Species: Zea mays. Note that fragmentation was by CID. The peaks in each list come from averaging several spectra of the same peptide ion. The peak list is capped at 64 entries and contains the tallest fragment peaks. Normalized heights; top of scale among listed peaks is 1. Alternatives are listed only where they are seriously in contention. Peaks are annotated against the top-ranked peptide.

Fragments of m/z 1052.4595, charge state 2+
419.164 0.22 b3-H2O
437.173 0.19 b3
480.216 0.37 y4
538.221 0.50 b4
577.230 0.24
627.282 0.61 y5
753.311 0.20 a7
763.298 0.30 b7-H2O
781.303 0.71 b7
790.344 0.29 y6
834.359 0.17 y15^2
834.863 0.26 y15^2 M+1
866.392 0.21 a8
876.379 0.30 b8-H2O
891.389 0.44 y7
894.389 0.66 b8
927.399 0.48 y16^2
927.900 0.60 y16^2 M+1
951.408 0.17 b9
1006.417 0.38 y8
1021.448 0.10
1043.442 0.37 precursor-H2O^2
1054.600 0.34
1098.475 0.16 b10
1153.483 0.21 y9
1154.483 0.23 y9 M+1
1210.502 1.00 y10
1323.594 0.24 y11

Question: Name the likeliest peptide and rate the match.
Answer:
1) YSWTGGEIGFDTYFSM(ox)AR: confident, 99%

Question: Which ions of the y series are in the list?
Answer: y4, y5, y6, y7, y8, y9, y10, y11, y15 and y16.